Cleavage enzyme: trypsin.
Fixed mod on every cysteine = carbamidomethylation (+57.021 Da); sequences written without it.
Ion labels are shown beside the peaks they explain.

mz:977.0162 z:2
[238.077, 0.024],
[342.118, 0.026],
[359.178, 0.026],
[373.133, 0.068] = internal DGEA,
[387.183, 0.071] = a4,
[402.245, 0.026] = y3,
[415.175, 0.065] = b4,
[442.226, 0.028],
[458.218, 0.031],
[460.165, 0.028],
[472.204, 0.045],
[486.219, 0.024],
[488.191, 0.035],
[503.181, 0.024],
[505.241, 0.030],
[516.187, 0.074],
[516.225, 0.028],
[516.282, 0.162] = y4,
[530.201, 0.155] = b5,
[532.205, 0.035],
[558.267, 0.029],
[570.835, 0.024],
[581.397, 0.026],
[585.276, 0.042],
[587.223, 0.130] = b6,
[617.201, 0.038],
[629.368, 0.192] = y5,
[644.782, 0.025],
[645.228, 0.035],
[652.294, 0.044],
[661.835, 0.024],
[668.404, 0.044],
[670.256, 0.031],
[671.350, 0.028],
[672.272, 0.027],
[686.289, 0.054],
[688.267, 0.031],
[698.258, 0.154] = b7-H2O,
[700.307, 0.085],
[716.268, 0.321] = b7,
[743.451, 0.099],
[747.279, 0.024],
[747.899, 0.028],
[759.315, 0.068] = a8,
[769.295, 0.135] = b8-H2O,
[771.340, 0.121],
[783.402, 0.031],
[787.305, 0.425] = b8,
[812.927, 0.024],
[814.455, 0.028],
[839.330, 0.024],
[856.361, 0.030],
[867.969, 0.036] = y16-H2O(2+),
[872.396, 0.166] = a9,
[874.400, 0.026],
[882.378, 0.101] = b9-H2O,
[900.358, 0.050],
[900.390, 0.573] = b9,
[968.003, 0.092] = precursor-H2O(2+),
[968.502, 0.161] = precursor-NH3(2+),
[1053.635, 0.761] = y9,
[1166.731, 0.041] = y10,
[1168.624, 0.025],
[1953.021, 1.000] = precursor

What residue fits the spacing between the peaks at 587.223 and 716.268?
The peaks are 129.045 apart, matching glutamate (E) with residue mass 129.043.

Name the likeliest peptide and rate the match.
AEDVDGEALPTLILNNIR
Posterior probability: 0.99
Alternatives: -

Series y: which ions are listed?
y3, y4, y5, y9 and y10.